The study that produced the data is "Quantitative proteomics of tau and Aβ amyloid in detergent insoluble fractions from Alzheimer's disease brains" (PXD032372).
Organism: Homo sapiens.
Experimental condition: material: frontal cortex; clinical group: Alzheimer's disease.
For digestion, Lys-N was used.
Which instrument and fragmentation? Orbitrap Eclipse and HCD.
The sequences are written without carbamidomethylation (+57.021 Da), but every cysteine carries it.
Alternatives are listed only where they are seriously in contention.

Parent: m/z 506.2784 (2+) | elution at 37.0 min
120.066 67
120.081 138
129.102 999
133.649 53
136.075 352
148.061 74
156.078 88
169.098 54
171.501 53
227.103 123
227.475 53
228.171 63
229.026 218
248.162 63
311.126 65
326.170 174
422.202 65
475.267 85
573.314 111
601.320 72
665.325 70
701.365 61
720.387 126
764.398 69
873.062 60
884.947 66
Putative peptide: KYFPEVKT
Estimated probability: 99%
Not ruled out: n/a
Modified residues: none | Molecular formula: C49H74N10O13 | Calculated monoisotopic mass: 1010.5437 Da | Precursor error: -1.4 ppm | Bonds covered: 5 of 7 | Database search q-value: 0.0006 | Protein match: Glutamate decarboxylase 1 (GAD1, Q99259)
Assigned peaks: 120.066 -> y1, 120.081 -> immonium F, 136.075 -> immonium Y, 248.162 -> y2, 326.170 -> internal PEV, 422.202 -> b3-NH3, 573.314 -> y5, 665.325 -> b5, 720.387 -> y6, 764.398 -> b6